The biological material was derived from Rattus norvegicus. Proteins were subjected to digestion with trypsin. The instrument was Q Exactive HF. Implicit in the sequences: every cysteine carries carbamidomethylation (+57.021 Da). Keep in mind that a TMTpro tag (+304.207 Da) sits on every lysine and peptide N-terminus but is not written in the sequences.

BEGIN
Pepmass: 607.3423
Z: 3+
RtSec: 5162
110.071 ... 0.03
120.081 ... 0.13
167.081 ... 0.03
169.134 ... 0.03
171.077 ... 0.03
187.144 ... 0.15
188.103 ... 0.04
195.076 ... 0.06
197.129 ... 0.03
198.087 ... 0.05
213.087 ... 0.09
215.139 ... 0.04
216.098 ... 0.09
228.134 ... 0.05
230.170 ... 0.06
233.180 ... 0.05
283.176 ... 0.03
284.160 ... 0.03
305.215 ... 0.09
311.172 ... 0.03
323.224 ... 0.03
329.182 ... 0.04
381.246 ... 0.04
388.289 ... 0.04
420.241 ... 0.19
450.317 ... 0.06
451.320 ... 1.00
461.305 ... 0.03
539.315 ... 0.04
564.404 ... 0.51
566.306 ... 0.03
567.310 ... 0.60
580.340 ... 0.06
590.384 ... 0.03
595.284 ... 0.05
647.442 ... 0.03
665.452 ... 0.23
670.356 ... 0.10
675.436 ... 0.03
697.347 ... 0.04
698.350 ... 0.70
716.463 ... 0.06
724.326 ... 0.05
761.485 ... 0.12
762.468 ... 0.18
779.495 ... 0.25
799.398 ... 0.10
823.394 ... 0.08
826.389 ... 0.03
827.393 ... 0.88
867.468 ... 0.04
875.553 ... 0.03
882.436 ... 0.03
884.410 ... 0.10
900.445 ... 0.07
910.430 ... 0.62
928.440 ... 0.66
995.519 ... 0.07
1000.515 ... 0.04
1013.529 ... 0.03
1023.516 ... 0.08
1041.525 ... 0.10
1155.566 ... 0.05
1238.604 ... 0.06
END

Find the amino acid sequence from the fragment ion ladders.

For the precursor at m/z 607.3423 in charge state 3+, the neutral mass is 1819.005 Da.

The y ladder begins at 19.018 (water plus a proton) and is read from the C-terminus:
y1 451.320: +432.302 = K(+304.21)
y2 564.404: +113.084 = L/I
y3 665.452: +101.048 = T
y4 779.495: +114.043 = N
Intact peptide (MH+) less the final y ion: 1040.52 = an unresolved gap

b ions read from the N-terminal end; the starting point is a proton (1.007):
b1 420.241: +419.234 = D with the terminal +304.21
b2 567.310: +147.069 = F
b3 698.350: +131.040 = M
b4 827.393: +129.043 = E
b5 928.440: +101.047 = T
b6 1041.525: +113.085 = L/I
b7 1155.566: +114.041 = N
End of the b ladder to MH+ - H2O: 646.44 = an unresolved gap

DFMETLNTLK, calculated mass 1819.005 Da, is the peptide that was matched. These steps cannot tell L from I.

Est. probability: 0.99
Explained peaks:
mz,ion
451.320,y(1)
827.393,b(4)
698.350,b(3)
928.440,b(5)
910.430,b(5)-H2O
567.310,b(2)
564.404,y(2)
779.495,y(4)
665.452,y(3)
420.241,b(1)
762.468,y(4)-NH3
187.144,TL-CO internal
120.081,imm(F)
761.485,y(4)-H2O
1041.525,b(6)
670.356,a(3)
799.398,a(4)
216.098,NT internal
305.215,cleaved tag
1023.516,b(6)-H2O
900.445,a(5)
1238.604,b(8)-H2O
198.087,NT-H2O internal
1155.566,b(7)
228.134,LN internal
188.103,NT-CO internal
329.182,TLN internal
215.139,TL internal
381.246,y(4)-H2O^2+
539.315,a(2)
311.172,TLN-H2O internal
1013.529,a(6)
647.442,y(3)-H2O
875.553,y(5)-NH3
197.129,TL-H2O internal